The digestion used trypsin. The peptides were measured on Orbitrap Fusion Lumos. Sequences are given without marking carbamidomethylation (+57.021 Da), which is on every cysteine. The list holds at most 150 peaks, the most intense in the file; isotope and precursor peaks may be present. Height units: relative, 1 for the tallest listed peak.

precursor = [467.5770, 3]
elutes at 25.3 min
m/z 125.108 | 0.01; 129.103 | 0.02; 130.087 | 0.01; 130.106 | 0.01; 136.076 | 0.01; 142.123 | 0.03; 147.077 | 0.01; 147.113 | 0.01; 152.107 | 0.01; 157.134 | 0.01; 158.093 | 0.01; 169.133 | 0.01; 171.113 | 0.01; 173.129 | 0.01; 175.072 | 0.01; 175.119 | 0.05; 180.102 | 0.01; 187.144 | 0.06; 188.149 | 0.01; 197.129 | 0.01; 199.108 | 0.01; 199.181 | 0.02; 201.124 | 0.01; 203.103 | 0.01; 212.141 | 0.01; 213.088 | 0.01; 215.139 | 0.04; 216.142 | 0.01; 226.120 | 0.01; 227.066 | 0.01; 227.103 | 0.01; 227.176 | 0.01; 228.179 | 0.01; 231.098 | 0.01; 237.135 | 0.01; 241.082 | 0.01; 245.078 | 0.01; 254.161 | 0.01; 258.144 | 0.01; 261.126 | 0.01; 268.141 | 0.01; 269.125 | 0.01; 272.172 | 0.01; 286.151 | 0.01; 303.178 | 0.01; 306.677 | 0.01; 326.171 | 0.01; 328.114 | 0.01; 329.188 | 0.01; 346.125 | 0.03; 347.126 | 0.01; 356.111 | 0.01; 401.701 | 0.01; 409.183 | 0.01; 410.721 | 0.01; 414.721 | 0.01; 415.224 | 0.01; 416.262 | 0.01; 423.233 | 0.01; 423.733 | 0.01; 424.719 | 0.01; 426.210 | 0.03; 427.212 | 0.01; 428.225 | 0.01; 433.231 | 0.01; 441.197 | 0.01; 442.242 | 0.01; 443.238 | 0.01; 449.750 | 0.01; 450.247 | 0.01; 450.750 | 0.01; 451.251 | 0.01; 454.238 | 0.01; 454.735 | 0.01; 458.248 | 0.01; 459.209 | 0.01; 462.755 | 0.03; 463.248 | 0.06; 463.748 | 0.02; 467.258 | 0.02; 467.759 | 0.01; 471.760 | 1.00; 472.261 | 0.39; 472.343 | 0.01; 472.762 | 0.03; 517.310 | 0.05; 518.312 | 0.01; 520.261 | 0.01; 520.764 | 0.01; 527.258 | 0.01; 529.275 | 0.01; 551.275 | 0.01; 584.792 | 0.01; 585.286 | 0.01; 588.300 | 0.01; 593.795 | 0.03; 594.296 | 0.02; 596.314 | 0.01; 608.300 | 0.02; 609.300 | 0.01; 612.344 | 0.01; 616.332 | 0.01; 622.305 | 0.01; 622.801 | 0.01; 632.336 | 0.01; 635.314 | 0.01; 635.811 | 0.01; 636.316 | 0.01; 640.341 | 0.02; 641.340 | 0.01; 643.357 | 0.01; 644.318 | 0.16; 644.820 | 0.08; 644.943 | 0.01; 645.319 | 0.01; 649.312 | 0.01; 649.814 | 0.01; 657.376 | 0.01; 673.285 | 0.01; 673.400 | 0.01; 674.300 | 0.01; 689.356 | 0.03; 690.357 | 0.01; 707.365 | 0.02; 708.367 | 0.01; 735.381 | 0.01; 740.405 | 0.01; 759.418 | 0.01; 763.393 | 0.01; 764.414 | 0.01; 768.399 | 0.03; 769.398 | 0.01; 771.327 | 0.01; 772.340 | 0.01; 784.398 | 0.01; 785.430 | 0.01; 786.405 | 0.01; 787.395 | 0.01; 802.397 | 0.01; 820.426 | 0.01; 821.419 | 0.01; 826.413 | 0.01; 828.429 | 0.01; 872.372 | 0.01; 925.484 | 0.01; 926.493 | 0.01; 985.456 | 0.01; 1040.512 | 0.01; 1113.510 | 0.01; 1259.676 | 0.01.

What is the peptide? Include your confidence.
{"ITEDPRGDTLQR": "99%"}

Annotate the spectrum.
158.09 -> y1-NH3, 175.12 -> y1, 187.14 -> a2, 188.15 -> a2 13C, 197.13 -> b2-H2O, 203.10 -> int(TE-CO), 213.09 -> int(DP), 215.14 -> b2, 216.14 -> b2 13C, 227.07 -> int(ED-H2O), 231.10 -> int(TE), 245.08 -> int(ED), 254.16 -> int(PR), 286.15 -> y2-NH3, 303.18 -> y2, 326.17 -> b3-H2O, 328.11 -> int(TED-H2O), 346.13 -> int(TED), 347.13 -> int(TED) 13C, 414.72 -> y7-NH3++, 415.22 -> y7-NH3++ 13C, 416.26 -> y3, 423.23 -> y7++, 423.73 -> y7++ 13C, 426.21 -> int(DPRG), 427.21 -> int(DPRG) 13C, 441.20 -> b4-H2O, 459.21 -> b4, 462.76 -> y8-H2O++, 463.25 -> y8-NH3++, 463.75 -> y8-NH3++ 13C, 471.76 -> y8++, 472.26 -> y8++ 13C, 472.76 -> y8++ 13C2, 517.31 -> y4, 518.31 -> y4 13C, 520.76 -> y9-NH3++, 527.26 -> int(PRGDT), 529.28 -> y9++, 584.79 -> y10-H2O++, 585.29 -> y10-NH3++, 593.80 -> y10++, 594.30 -> y10++ 13C, 632.34 -> y5, 635.31 -> y11-H2O++, 635.81 -> y11-NH3++, 636.32 -> y11-NH3++ 13C, 640.34 -> int(PRGDTL), 641.34 -> int(PRGDTL) 13C, 644.32 -> y11++, 644.82 -> y11++ 13C, 645.32 -> y11++ 13C2, 689.36 -> y6, 690.36 -> y6 13C, 828.43 -> y7-NH3, 925.48 -> y8-NH3, 926.49 -> y8-NH3 13C, 985.46 -> b9, 1040.51 -> y9-NH3

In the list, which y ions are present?
y1, y2, y3, y4, y5, y6, y7, y8, y9, y10 and y11.

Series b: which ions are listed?
b2, b4 and b9.